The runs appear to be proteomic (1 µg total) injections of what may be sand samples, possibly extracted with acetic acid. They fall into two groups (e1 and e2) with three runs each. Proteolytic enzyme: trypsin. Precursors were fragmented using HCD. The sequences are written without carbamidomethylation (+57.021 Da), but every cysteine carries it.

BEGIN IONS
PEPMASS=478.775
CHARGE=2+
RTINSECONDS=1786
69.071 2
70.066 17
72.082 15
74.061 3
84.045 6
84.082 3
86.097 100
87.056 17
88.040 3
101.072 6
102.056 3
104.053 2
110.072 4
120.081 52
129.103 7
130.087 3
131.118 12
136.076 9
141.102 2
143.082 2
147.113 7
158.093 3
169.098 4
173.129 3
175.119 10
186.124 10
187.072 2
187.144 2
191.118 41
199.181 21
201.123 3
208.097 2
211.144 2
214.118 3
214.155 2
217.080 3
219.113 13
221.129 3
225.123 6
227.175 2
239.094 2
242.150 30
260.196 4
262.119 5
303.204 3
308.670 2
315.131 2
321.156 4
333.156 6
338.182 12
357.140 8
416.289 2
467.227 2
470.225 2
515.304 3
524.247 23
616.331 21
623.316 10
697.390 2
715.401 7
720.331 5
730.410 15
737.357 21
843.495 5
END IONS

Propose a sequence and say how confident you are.
LQVPGSDLK - 98%

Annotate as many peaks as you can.
P immonium = 70.066, V immonium = 72.082, Q-NH3 immonium = 84.045, K-NH3 immonium = 84.082, L/I immonium = 86.097, D immonium = 88.040, Q immonium = 101.072, y1-H2O = 129.103, y1-NH3 = 130.087, y1 = 147.113, a2 = 214.155, b2-NH3 = 225.123, b2 = 242.150, y2 = 260.196, y6++ = 308.670, int. PGSD = 357.140, int. PGSDL = 470.225, y6 = 616.331, y7-H2O = 697.390, y7 = 715.401
Probably mixed in: AFNVGEYR, charge 2, m/z 478.24; its peaks: y1 = 175.119, b2 = 219.113, b3 = 333.156, y2 = 338.182, y3 = 467.227, y4 = 524.247, y5 = 623.316, y6 = 737.357